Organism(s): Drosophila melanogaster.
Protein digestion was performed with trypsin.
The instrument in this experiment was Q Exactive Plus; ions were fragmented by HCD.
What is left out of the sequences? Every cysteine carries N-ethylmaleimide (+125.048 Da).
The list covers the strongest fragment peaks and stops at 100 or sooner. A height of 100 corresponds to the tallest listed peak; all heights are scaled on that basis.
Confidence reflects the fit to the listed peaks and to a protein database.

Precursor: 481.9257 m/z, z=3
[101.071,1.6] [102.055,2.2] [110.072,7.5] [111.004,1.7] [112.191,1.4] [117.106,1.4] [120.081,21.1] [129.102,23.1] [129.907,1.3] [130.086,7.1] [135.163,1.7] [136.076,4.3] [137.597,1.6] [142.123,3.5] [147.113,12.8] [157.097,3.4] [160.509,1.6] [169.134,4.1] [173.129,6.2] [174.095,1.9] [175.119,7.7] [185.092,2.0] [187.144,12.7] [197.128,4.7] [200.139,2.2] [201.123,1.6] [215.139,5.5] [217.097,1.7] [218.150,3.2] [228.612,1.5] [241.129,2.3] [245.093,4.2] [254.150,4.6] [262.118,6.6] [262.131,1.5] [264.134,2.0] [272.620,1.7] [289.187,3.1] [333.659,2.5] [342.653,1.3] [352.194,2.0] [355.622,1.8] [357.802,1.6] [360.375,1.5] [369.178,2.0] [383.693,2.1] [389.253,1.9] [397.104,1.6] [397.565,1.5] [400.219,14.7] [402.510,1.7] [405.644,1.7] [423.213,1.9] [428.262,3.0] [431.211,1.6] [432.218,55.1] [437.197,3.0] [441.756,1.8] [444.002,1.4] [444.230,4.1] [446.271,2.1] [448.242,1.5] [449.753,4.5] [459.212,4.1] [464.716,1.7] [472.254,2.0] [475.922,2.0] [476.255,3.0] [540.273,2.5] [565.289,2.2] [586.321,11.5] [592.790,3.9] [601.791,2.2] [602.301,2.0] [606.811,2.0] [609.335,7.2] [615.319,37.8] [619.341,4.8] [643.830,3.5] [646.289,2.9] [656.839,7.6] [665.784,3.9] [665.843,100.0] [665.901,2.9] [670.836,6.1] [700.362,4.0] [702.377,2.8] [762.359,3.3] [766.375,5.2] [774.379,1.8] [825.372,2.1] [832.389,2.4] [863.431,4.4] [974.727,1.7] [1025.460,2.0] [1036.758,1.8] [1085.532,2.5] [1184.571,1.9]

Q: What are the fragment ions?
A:
147.113: y1 +K
218.150: y2 +A
289.187: y3 +A
646.289: y5 +CE
774.379: y6 +K
615.319: y10 2+
665.843: y11 2+ +T
444.230: y11 3+
215.139: b2 +IT
428.262: b4 +GR
129.102: y1-H2O
130.086: y1-NH3
200.139: y2-H2O
201.123: y2-NH3
400.219: y4-H2O
606.811: y10-NH3 2+
656.839: y11-H2O 2+
197.128: b2-H2O
254.150: b3-H2O
187.144: a2
475.922: precursor-H2O 3+
476.255: precursor-NH3 3+
102.055: Imm-E

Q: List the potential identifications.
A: ITGRIEKCEAAK
Estimated confidence: firm, 99%